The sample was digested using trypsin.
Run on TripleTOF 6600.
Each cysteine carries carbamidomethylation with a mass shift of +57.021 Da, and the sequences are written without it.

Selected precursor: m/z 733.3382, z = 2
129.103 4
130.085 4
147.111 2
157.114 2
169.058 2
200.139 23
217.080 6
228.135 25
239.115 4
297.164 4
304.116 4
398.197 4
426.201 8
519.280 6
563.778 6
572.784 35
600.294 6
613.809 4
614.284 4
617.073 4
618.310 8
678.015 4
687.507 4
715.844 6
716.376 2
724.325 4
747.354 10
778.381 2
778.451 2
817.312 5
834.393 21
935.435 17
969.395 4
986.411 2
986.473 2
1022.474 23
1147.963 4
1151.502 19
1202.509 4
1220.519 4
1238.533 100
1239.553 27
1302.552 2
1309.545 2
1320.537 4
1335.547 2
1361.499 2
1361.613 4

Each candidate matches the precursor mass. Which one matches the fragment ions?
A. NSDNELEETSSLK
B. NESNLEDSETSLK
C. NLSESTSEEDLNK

C = NLSESTSEEDLNK. Matched fragment ions of the b and y series: 1 for A, 1 for B and 9 for C.

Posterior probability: 99%
Peak identities:
ion	m/z
y1	147.111
y5	618.310
y6	747.354
y7	834.393
y8	935.435
y9	1022.474
y10	1151.502
y11	1238.533
b2	228.135
y1-H2O	129.103
y1-NH3	130.085
y5-H2O	600.294
y11-H2O	1220.519
b4-H2O	426.201
b6-H2O	614.284
b12-NH3	1302.552
a2	200.139
precursor-H2O++	724.325
internal SES	304.116